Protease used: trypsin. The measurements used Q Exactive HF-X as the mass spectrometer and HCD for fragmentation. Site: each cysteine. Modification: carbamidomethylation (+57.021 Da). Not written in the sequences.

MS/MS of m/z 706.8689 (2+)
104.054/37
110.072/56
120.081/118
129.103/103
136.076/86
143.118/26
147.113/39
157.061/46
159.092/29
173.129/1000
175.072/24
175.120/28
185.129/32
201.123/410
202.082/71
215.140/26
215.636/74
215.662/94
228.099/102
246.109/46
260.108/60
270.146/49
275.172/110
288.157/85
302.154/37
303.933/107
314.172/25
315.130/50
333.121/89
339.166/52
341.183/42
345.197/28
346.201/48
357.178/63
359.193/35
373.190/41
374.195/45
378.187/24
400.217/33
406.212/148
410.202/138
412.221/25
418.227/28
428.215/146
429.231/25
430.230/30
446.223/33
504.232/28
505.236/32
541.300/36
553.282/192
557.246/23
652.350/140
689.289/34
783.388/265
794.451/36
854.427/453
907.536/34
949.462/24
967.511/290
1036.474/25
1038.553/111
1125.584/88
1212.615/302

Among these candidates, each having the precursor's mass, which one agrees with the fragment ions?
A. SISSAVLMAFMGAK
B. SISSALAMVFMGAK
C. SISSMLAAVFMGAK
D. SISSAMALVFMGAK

B - SISSALAMVFMGAK.

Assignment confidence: secure
What each peak is: {"Imm-M": 104.054, "Imm-F": 120.081, "y_1-H2O": 129.103, "y_1": 147.113, "SS-H2O internal": 157.061, "a_2": 173.129, "SS internal": 175.072, "AL internal": 185.129, "b_2": 201.123, "SSA-H2O internal": 228.099, "SSA internal": 246.109, "MGA internal": 260.108, "b_3-H2O": 270.146, "y_3": 275.172, "b_3": 288.157, "AMV internal": 302.154, "b_4-H2O": 357.178, "ISSA internal": 359.193, "MVF internal": 378.187, "y_4": 406.212, "a_5": 418.227, "b_5-H2O": 428.215, "b_5": 446.223, "b_6-H2O": 541.300, "y_5": 553.282, "y_6": 652.350, "y_7": 783.388, "y_8": 854.427, "y_9": 967.511, "y_10": 1038.553, "y_11": 1125.584, "y_12": 1212.615}